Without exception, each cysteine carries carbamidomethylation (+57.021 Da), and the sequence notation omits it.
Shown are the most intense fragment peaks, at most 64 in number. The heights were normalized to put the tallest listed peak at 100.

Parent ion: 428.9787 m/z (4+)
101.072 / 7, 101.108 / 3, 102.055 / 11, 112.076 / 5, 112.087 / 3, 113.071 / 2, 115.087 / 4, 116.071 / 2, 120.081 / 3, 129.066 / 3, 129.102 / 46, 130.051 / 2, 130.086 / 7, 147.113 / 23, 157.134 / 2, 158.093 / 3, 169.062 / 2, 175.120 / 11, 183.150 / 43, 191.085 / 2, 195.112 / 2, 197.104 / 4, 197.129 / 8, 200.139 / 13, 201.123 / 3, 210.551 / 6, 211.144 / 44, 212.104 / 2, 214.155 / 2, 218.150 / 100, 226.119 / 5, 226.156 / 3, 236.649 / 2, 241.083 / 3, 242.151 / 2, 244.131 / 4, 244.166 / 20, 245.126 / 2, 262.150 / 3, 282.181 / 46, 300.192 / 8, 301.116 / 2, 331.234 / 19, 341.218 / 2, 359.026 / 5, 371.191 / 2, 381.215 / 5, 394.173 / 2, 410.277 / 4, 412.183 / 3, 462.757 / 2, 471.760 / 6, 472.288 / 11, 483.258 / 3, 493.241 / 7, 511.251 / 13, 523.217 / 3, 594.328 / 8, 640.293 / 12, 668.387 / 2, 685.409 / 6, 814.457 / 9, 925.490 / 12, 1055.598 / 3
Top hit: EGDKVEIQEGRPLSR
P(correct): 99%
Mods: none
Elemental formula: C71H121N23O26
Error: +0.2 ppm
Explained intensity: 21%
Backbone bonds with an ion: 7 of 14
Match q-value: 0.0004
Organism: Cupriavidus necator
Matched peaks: 175.120 y1; 262.150 y2; 472.288 y4; 236.649 y4++; 685.409 y6; 814.457 y7; 471.760 y8++; 1055.598 y9; 158.093 y1-NH3; 245.126 y2-NH3; 668.387 y6-NH3; 925.490 y8-NH3; 462.757 y8-H2O++; 169.062 b2-H2O; 412.183 b4-H2O; 511.251 b5-H2O; 640.293 b6-H2O; 102.055 a1; 101.072 immonium Q; 101.108 immonium K; 112.087 immonium R-NH3

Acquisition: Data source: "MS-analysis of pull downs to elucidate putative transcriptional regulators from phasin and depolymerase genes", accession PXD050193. Organism(s): Cupriavidus necator H16. Biotinylated promoter DNA on streptavidin magnetic beads pulled down proteins from French-press lysates. Eluates were separated by SDS-PAGE, then in-gel reduced, alkylated and trypsin-digested, and desalted on C18 StageTips. Analysis used a 50 cm C18 nanoLC column on a Q Exactive HF, DDA top10 HCD. Conditions of this sample: strain: Re2058/pCB113 (derived from H16); material: promoter pull-down eluate from crude protein extract; medium: mineral salts medium with canola oil and urea; treatment: promoter DNA pull-down. Enzyme: trypsin. Which instrument? Q Exactive HF. Fragment m/z values are singly charged equivalents where a charge could be assigned, and as recorded otherwise.